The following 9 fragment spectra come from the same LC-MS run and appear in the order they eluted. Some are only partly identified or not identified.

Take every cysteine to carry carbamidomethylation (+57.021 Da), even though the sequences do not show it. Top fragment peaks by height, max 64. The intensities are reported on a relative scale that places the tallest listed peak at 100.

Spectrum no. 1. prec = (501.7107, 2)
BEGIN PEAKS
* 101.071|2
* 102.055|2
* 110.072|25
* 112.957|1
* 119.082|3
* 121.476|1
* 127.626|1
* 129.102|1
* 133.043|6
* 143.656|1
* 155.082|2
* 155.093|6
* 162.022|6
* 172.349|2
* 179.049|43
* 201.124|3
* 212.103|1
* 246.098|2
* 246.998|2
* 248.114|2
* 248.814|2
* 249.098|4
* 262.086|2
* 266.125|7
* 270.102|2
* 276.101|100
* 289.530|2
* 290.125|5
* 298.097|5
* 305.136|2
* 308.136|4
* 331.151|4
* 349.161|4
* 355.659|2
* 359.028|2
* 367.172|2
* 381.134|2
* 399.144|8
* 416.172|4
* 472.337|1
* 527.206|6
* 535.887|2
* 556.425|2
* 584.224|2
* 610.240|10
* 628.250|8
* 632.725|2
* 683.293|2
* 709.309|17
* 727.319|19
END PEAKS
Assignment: M[Oxidation]GAECGPHK (confidence 30%)
Labelled peaks:
b3	276.101
imm. H	110.072
y6	727.319
y6-H2O	709.309
imm. C(cam)	133.043
imm. E	102.055
internal GP	155.082
y1-H2O	129.102
b3-CH4SO	212.103

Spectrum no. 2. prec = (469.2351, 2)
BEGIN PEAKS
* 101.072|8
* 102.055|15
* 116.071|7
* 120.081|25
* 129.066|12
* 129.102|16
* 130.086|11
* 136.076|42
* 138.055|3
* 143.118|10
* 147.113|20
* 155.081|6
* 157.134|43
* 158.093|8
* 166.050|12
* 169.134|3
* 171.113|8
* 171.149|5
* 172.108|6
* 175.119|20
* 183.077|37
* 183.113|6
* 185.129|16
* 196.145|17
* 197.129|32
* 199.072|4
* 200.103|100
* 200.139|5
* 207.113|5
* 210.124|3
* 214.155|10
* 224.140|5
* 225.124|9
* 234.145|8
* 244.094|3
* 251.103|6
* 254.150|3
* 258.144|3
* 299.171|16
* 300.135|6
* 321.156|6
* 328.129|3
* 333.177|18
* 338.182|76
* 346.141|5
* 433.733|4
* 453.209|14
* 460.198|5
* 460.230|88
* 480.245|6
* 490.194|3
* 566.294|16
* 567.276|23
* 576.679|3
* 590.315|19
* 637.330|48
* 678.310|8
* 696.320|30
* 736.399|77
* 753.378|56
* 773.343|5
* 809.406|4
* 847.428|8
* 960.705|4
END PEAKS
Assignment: QIESFGEK (confidence 99%)
Elemental formula: C41H64N10O15
Monoisotopic mass: 936.4553 Da
Intensity explained: 28%
Organism: Brugia malayi
Labelled peaks:
p-H2O 2+	460.230
y6	696.320
imm. F	120.081
y5	567.276
y1	147.113
y3	333.177
y1-H2O	129.102
imm. E	102.055
y1-NH3	130.086
a2	214.155
b2-NH3	225.124
a1	101.072
y6-H2O	678.310
y4	480.245
b7-H2O	773.343
b2-H2O	224.140
y7	809.406
y2-H2O	258.144
Probably co-isolated: AQVAIDYR, charge 2, m/z 468.25; its peaks: y1 175.119, b2 200.103, b3 299.171, y2 338.182, y3 453.209, y4 566.294, y5 637.330, y6 736.399

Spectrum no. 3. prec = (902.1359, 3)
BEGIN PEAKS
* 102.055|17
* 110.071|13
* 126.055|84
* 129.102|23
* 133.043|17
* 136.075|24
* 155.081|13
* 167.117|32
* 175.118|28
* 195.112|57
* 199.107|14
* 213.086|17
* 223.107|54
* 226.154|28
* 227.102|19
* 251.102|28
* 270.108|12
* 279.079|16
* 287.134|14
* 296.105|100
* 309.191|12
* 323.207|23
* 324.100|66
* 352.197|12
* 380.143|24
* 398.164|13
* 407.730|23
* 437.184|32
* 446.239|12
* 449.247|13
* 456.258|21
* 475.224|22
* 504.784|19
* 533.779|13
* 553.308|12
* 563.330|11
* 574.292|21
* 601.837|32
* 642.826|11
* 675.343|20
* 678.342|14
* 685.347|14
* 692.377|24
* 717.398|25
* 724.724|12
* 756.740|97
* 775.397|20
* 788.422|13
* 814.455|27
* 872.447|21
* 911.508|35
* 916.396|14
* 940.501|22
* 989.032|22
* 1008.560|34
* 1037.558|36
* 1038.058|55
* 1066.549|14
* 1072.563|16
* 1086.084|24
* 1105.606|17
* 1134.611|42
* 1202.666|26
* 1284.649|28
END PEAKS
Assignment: CYIPPPPPPKPEEPPPPPPGPPPPR (confidence 99%)
Elemental formula: C129H190N30O32S
Monoisotopic mass: 2703.3883 Da
Intensity explained: 66%
Organism: Brugia malayi
Labelled peaks:
a2	296.105
y22 3+	756.740
b2	324.100
internal PP	195.112
y20 2+ isotope	1038.058
y22 2+	1134.611
y20 2+	1037.558
y9	911.508
y10	1008.560
internal PP-CO	167.117
y12 2+	601.837
b3	437.184
y1	175.118
internal PK	226.154
y8	814.455
y12	1202.666
y7	717.398
y21 2+	1086.084
imm. Y	136.075
y8 2+	407.730
internal PPK	323.207
y18 2+	940.501
y19 2+	989.032
y9 2+	456.258
y10 2+	504.784
internal PE	227.102
y11	1105.606
imm. E	102.055
a1	133.043
internal PE-CO	199.107
b12-H2O 2+	678.342
y4-NH3	449.247
internal PG	155.081
y3-NH3	352.197
y11 2+	553.308
internal PPPPG	446.239
y5	563.330

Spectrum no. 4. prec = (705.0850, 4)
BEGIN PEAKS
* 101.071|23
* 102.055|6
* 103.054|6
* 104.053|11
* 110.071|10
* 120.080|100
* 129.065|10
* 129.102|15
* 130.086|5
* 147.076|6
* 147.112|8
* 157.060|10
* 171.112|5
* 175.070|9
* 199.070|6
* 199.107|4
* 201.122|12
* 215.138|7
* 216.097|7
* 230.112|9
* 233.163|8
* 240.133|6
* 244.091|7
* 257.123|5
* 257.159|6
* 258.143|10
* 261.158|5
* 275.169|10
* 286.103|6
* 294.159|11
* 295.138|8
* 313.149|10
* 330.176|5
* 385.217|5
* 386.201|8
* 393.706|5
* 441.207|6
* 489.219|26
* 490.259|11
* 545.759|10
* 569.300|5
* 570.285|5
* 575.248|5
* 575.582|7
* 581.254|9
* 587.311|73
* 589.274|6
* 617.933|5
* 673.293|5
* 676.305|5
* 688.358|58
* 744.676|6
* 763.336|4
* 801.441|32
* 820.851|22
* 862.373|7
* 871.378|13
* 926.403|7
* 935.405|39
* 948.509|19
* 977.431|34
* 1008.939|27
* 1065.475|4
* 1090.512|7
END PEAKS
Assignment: KREESTMDISSSSSDTQFITPSQQK (confidence 99%)
Elemental formula: C115H189N33O47S
Monoisotopic mass: 2816.3134 Da
Intensity explained: 89%
Labelled peaks:
imm. F	120.080
y5	587.311
y6	688.358
b17 2+	935.405
b8	977.431
y7	801.441
b18 2+	1008.939
b8 2+	489.219
imm. Q	101.071
b15 2+	820.851
y8	948.509
y1-H2O	129.102
b16 2+	871.378
internal IS	201.122
imm. M	104.053
y4	490.259
y5 2+	294.159
y2-NH3	258.143
internal PSQ	313.149
b9 2+	545.759
y2	275.169
internal SS-H2O	157.060
internal SS	175.070
b16 3+	581.254
internal TQ	230.112
y3-NH3	386.201
internal FI-CO	233.163
internal PSQ-H2O	295.138
y1	147.112
b9	1090.512
b17-H2O 2+	926.403
internal SQ	216.097
internal IT	215.138
b16-H2O 2+	862.373
internal PSQQ	441.207
internal SS-CO	147.076
y2-H2O	257.159
b10 2+	589.274
imm. E	102.055
b12 2+	676.305
internal TP-CO	171.112
y3-H2O	385.217
y5-H2O	569.300
y5-NH3	570.285
internal QQ	257.123
y1-NH3	130.086
internal FI	261.158
internal TP	199.107
b14 2+	763.336
b19 2+	1065.475

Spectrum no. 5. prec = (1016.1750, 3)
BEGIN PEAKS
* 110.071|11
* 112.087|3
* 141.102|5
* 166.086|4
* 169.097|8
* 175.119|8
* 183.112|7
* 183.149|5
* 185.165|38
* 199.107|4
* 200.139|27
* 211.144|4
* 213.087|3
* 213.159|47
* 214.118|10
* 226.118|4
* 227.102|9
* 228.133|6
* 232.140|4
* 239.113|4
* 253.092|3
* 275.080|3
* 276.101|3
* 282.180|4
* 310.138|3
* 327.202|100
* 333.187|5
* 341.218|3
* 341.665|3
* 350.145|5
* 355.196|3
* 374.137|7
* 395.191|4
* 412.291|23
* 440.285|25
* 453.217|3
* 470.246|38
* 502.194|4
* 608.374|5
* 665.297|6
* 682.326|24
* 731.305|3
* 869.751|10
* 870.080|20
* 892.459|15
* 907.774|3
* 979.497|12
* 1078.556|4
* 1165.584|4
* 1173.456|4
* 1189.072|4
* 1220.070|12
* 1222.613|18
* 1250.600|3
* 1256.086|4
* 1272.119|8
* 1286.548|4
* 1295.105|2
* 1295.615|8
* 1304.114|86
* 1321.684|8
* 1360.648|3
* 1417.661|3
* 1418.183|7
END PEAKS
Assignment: IVNIPAPEM[Oxidation]QTQCNIVGSVSPIPDHTGR (confidence 99%)
Elemental formula: C129H212N38O43S2
Monoisotopic mass: 3045.5012 Da
Intensity explained: 87%
Labelled peaks:
b3	327.202
y24 2+	1304.114
b2	213.159
y4	470.246
a2	185.165
internal NI-CO	200.139
b4	440.285
y6	682.326
a4	412.291
y12	1222.613
y8	892.459
y9	979.497
y22 2+	1220.070
imm. H	110.071
internal VN	214.118
internal PE	227.102
y24-CH4SO 2+	1272.119
internal PA	169.097
y13	1321.684
y1	175.119
internal PEM[Oxidation]	374.137
internal NI	228.133
y6-NH3	665.297
internal PDH	350.145
internal PA-CO	141.102
internal IP-CO	183.149
b6	608.374
y3	333.187
internal IPA	282.180
y11	1165.584
internal PAPE	395.191
internal PE-CO	199.107
y10	1078.556
internal PEM[Oxidation]Q	502.194
internal HT	239.113
y2	232.140
internal IP	211.144
internal PD	213.087
internal DH	253.092
y6 2+	341.665
y4-NH3	453.217
internal CN	275.080
y25 2+	1360.648
imm. R-NH3	112.087
internal M[Oxidation]Q	276.101
internal PEM[Oxidation]QTQ	731.305
y24-H2O 2+	1295.105

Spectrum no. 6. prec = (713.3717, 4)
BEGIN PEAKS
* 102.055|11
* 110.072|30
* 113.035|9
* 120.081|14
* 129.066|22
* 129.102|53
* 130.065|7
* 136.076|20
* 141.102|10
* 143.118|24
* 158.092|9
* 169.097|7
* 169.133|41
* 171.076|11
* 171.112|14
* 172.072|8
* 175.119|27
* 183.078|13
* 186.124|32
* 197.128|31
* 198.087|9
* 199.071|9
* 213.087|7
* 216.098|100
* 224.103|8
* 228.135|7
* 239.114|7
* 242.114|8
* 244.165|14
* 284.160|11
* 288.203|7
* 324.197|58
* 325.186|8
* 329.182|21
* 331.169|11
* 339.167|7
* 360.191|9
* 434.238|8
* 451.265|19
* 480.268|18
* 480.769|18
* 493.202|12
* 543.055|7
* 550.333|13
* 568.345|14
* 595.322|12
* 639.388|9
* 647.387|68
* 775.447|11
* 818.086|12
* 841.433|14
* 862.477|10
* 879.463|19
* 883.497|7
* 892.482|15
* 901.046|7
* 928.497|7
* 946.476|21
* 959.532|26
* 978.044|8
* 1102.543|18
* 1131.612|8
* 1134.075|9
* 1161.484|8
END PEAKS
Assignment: TNIAGKPVSQEVQTHEATPSGAPVYIR (confidence 90%)
Elemental formula: C124H200N36O41
Monoisotopic mass: 2849.4672 Da
Intensity explained: 69%
Organism: Brugia malayi
Labelled peaks:
b2	216.098
y5	647.387
y5 2+	324.197
internal PV-CO	169.133
internal GK	186.124
internal PV	197.128
imm. H	110.072
y1	175.119
y9	959.532
internal AG	129.066
b3	329.182
b18 2+	946.476
imm. Y	136.076
y3	451.265
y9 2+ isotope	480.769
b22 2+	1102.543
y9 2+	480.268
y24 3+	841.433
y4	550.333
internal PVS	284.160
imm. E	102.055
y7	775.447
internal AP-CO	141.102
y8	862.477
y1-NH3	158.092
internal PVY	360.191
b2-NH3	199.071
b2-H2O	198.087
internal PSG	242.114
y3-NH3	434.238
internal GAPV	325.186
y11	1131.612
internal PSG-H2O	224.103
internal AP	169.097
internal NI	228.135
y2	288.203
internal TH	239.114

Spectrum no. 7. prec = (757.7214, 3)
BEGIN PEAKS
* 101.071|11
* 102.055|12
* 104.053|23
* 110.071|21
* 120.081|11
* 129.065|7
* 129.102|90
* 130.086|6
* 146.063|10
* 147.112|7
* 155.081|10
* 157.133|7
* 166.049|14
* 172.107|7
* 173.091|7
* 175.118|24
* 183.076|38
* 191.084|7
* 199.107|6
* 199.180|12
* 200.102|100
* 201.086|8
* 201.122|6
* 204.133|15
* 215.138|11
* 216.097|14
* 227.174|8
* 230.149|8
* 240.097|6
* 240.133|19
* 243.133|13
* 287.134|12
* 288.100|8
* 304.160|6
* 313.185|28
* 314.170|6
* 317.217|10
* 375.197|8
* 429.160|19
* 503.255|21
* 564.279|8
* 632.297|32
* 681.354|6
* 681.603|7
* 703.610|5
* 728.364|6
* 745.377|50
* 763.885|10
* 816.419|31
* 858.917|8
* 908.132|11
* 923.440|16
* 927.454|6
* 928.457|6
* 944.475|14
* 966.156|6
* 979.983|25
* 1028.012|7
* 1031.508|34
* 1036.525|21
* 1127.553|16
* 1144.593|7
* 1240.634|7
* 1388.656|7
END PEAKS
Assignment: AQILEAEKDEISQALEQAER (confidence 99%)
Elemental formula: C95H159N27O37
Monoisotopic mass: 2270.1390 Da
Intensity explained: 66%
Labelled peaks:
b2	200.102
y6	745.377
b2-NH3	183.076
y9	1031.508
y5	632.297
y7	816.419
b3	313.185
y17 2+	979.983
y1	175.118
y4	503.255
y18 2+	1036.525
y16 2+	923.440
b10	1127.553
internal SQ	216.097
y8	944.475
internal LE	243.133
y2-NH3	287.134
internal IL-CO	199.180
imm. E	102.055
imm. Q	101.071
internal LE-CO	215.138
b14 2+	763.885
y3	375.197
internal EA	201.086
b10 2+	564.279
internal IL	227.174
y15 2+	858.917
internal EA-CO	173.091
b11	1240.634
a2	172.107
y12	1388.656
y18-NH3 2+	1028.012
y10	1144.593
internal LEA	314.170
y8-NH3 isotope	928.457
y2	304.160
internal IS	201.122
y8-NH3	927.454
b13 2+	728.364

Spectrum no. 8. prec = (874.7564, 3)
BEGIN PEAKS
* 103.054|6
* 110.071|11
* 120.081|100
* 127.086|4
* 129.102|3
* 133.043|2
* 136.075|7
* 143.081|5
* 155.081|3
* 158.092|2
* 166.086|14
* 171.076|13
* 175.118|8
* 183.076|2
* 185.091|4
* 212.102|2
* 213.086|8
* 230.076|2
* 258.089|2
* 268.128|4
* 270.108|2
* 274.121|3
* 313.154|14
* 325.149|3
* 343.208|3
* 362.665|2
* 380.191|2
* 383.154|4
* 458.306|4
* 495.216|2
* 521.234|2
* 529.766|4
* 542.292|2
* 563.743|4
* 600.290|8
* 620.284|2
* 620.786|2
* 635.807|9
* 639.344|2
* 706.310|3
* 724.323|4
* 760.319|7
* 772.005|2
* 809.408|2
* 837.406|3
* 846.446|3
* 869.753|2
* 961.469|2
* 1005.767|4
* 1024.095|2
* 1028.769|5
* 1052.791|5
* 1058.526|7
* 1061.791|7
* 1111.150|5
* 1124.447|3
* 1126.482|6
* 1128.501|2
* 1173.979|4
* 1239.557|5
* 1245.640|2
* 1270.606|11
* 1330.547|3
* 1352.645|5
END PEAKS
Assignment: GAM[Oxidation]QDLHELDIIPDPDICDAVLR (confidence 90%)
Elemental formula: C111H180N30O39S2
Monoisotopic mass: 2621.2465 Da
Intensity explained: 25%
Labelled peaks:
y11	1270.606
imm. H	110.071
y11 2+	635.807
y1	175.118
y9	1058.526
b10	1126.482
b12	1352.645
b11	1239.557
y9 2+	529.766
b10 2+	563.743
y4	458.306
y7	846.446
b11 2+ isotope	620.786
b11 2+	620.284
imm. C(cam)	133.043
y1-NH3	158.092
b3-H2O	258.089
b3-CH4SO	212.102
y8	961.469
internal DLHE	495.216
internal LHE	380.191

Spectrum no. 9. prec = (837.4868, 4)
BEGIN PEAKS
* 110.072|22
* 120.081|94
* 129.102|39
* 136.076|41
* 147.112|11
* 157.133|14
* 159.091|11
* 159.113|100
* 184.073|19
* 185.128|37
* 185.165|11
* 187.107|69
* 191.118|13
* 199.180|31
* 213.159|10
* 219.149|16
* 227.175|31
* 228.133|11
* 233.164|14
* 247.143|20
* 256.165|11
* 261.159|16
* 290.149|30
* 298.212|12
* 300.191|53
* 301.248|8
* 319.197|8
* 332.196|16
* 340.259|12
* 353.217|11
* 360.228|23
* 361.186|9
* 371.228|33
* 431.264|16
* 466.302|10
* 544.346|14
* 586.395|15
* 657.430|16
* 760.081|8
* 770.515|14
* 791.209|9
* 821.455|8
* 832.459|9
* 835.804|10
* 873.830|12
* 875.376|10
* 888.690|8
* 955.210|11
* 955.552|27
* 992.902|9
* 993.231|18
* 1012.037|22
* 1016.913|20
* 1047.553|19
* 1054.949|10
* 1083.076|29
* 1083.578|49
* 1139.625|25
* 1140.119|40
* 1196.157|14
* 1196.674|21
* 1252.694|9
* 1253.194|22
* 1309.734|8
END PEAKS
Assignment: SVIAIFVLLLIAAFAYLNFAKLRHEVDATK (confidence 90%)
Elemental formula: C161H256N38O39
Monoisotopic mass: 3345.9217 Da
Intensity explained: 85%
Organism: Brugia malayi
Labelled peaks:
a2	159.113
imm. F	120.081
b2	187.107
b3	300.191
y19 2+ isotope	1083.578
imm. Y	136.076
y20 2+ isotope	1140.119
y1-H2O	129.102
internal IA	185.128
b4	371.228
internal LL	227.175
internal LL-CO	199.180
internal AAF	290.149
y19 2+	1083.076
y25 3+ isotope	955.552
y20 2+	1139.625
internal IFV	360.228
y22 2+ isotope	1253.194
y17 2+	1012.037
imm. H	110.072
y10	1196.674
internal FV	247.143
y18 2+	1047.553
y26 3+ isotope	993.231
internal IF	261.159
internal FV-CO	219.149
internal AIFV	431.264
internal AIF	332.196
y21 2+	1196.157
internal IA-CO	157.133
internal IF-CO	233.164
internal IAI	298.212
internal LLL	340.259
internal IAA	256.165
internal VI-CO	185.165
y1	147.112
y25 3+	955.210
b4-H2O	353.217
internal LN	228.133
internal VI	213.159
b5-H2O	466.302
internal AAFA	361.186
y26 3+	992.902
y22 2+	1252.694
y14 2+	821.455
y3	319.197
y20 3+	760.081

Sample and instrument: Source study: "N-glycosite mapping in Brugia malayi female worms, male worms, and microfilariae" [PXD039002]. The origin of the sample is Brugia malayi. The sample: material: whole worms; time: adult male; treatment: PNGase F deglycosylation in 18O water; extract: total tryptic peptides (no enrichment). Protease used: trypsin. MS instrument: Q Exactive.